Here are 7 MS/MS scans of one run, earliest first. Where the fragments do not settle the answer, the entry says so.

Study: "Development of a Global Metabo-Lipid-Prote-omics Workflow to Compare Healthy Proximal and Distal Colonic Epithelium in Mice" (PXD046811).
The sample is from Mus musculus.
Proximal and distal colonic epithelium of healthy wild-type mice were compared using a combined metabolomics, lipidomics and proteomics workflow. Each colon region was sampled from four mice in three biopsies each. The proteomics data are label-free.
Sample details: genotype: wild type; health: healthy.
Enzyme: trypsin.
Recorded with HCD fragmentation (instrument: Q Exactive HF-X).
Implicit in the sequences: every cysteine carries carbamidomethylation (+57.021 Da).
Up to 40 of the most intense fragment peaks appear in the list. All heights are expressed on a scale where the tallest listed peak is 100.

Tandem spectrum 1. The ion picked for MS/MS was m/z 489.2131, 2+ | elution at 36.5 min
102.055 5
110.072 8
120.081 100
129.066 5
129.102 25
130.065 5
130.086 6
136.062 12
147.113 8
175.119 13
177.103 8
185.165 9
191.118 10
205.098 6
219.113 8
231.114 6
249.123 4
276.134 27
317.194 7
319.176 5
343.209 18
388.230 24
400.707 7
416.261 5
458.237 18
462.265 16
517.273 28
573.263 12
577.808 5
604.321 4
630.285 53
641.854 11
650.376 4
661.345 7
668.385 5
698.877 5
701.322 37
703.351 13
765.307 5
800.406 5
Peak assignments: no ion series assigned
First choice: no confident match
Seems to contain ions of: ANKRPTPWEAAAR, 3+, precursor 489.93. Ions: 175.119 is y1, 317.194 is y3, 388.230 is y4, 517.273 is y5, 668.385 is b6, 703.351 is y6, 800.406 is y7

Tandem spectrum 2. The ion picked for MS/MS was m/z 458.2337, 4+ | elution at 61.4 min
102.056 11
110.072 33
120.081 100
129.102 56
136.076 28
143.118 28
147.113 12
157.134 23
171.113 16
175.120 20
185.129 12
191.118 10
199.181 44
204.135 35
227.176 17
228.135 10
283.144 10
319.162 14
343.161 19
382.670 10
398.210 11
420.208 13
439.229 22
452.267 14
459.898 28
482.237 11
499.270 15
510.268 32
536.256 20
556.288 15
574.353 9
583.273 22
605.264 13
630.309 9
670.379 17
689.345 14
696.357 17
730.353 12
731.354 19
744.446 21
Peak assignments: no ion series assigned
First choice: not identified

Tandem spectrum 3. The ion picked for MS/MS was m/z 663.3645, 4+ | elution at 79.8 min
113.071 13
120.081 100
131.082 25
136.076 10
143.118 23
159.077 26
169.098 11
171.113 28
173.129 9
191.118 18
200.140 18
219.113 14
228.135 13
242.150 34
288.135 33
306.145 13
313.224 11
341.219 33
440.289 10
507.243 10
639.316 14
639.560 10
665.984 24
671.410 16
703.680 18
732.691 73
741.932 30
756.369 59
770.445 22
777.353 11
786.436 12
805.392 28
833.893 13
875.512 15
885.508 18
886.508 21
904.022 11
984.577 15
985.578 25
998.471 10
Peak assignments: no ion series assigned
First choice: no confident match

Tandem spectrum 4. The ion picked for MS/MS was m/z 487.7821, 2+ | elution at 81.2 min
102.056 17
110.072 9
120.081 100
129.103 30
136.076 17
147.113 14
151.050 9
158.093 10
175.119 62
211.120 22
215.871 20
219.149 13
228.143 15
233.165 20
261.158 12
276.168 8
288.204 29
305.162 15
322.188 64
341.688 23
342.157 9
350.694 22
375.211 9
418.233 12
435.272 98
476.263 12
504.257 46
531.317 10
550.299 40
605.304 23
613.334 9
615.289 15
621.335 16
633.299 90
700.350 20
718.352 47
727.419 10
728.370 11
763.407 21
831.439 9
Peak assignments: 110.072 is imm(H), 158.093 is y1-17, 175.119 is y1, 288.204 is y2, 550.299 is b6
First choice: GPGLPQHLR
Certainty: 35%
Other contenders: APKM[Oxidation]RSIR (prob. 10%)
The fragments do not clearly separate these candidates.

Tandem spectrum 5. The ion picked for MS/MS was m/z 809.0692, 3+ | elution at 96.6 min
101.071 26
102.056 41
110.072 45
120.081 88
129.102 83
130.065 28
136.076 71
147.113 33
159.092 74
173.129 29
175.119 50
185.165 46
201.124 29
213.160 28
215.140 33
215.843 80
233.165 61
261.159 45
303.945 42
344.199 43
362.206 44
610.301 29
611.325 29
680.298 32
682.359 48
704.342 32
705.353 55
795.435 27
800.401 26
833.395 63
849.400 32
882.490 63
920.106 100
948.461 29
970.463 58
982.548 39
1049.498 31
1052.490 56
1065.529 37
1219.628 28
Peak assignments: no ion series assigned
First choice: no peptide assigned

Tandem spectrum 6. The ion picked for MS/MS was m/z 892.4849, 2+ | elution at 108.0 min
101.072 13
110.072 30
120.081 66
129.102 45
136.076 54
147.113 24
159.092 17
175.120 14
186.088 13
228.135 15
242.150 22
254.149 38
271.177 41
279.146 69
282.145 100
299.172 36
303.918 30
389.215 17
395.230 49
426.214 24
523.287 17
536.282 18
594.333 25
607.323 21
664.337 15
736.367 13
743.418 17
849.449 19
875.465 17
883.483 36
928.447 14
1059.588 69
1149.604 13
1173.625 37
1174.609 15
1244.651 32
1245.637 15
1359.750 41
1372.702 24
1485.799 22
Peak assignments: no ion series assigned
First choice: unidentified

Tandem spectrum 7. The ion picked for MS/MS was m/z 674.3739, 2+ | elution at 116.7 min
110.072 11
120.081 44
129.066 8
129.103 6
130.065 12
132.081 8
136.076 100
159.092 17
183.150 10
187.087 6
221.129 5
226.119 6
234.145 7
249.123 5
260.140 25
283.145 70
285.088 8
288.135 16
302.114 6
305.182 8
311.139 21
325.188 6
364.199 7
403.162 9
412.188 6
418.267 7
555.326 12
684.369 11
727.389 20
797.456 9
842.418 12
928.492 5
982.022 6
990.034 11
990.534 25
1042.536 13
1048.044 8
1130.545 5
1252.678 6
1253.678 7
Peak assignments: no ion series assigned
First choice: no peptide assigned
Seems to contain ions of: YFTWDPTRFPQPLNMLEHLASK, 4+, precursor 673.59. Ions: 234.145 is y2, 305.182 is y3, 311.139 is b2, 412.188 is b3, 418.267 is y4, 555.326 is y5, 684.369 is y6, 797.456 is y7, 928.492 is y8, 1042.536 is y9, 1252.678 is y11